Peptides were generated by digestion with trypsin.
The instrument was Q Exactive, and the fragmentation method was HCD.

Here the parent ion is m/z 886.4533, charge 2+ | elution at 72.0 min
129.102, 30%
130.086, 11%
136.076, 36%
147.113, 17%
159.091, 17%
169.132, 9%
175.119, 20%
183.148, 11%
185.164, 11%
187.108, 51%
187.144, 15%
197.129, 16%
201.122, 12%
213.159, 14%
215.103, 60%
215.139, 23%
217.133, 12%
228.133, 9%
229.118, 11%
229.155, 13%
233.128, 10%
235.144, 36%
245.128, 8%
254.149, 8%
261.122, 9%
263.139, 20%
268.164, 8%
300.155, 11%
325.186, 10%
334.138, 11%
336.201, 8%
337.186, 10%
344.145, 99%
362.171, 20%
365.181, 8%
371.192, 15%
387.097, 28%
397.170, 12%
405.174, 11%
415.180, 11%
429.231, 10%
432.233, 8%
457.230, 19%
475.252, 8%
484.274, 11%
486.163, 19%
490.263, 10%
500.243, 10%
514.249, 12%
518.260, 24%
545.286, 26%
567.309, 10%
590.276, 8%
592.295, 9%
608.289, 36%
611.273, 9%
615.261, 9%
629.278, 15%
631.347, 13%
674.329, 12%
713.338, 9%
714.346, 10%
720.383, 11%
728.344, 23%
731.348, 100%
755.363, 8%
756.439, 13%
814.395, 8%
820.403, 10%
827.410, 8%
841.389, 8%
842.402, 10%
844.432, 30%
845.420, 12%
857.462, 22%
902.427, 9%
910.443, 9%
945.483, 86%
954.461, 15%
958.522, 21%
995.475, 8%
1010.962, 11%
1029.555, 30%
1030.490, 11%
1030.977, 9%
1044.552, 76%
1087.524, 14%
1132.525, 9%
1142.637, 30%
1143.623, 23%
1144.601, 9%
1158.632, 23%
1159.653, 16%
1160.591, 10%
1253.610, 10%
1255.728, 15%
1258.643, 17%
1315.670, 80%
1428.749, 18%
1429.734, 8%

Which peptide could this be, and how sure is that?
DVEIGDVVTIGEC[Carbamidomethyl]RPL
Estimated confidence: almost certain
Other candidates: none

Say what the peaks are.
mz,ion
731.348,y6+
344.145,b3+
945.483,y8+
1315.670,y12+
1044.552,y9+
215.103,b2+
187.108,a2+
844.432,y7+
545.286,y4+
215.139,TI internal
728.344,b7+
1143.623,y10+
457.230,b4+
1428.749,y13+
1258.643,y11+
197.129,TI-H2O internal
187.144,TI-CO internal
629.278,b6+
371.192,GDVV internal
229.155,y2+
514.249,b5+
674.329,y5+
201.122,VT internal
415.180,EIGD internal
300.155,EIG internal
229.118,VE internal
429.231,a4+
910.443,b9-H2O+
611.273,b6-H2O+
713.338,y6-H2O+
827.410,b8+

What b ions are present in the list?
b2, b3, b4, b5, b6, b7 and b8.

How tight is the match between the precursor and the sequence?
The error is +5.6 ppm relative to the theoretical m/z of 886.4484.

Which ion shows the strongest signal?
That peak, m/z 731.348, is y6+: the last 6 residues (GECRPL), charge 1+.